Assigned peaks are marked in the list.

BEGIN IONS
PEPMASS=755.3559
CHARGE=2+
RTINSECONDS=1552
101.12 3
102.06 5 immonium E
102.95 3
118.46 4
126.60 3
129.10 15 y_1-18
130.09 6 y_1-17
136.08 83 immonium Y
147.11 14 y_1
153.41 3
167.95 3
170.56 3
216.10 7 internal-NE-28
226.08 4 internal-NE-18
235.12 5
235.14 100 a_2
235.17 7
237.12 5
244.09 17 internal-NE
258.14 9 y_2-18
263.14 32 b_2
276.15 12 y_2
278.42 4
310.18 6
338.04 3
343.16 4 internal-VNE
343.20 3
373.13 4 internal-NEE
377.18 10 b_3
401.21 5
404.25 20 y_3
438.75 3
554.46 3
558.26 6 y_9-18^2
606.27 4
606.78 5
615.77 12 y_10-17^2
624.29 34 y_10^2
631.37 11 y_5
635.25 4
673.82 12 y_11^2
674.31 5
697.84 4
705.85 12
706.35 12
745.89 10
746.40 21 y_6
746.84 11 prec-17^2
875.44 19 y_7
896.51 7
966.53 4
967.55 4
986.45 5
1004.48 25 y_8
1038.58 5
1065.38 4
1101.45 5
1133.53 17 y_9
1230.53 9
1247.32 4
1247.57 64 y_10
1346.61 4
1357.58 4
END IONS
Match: YVNEEEDNIKEK (confident)
Mods: none; Chemical formula: C64H100N16O26; Calculated monoisotopic mass: 1508.6995 Da; Precursor mass error: -1.5 ppm; Intensity explained: 76%; Neutral mass: 1508.697 Da; Residues the ladder does not order: N8-I9

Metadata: The sample originates from Marchantia polymorpha. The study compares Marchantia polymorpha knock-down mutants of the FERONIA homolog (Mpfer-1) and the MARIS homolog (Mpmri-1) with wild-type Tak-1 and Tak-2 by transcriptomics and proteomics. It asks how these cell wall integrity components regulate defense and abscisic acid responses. Experimental condition: run type: fraction series; material: thallus with rhizoids; pooled conditions: Tak-1, Tak-2, Mpfer-1, Mpmri-1; extract: strong cation exchange fractionation; fraction: SCX fraction 5. The proteins were cleaved with trypsin. Fragmentation: HCD; instrument: Q Exactive Plus.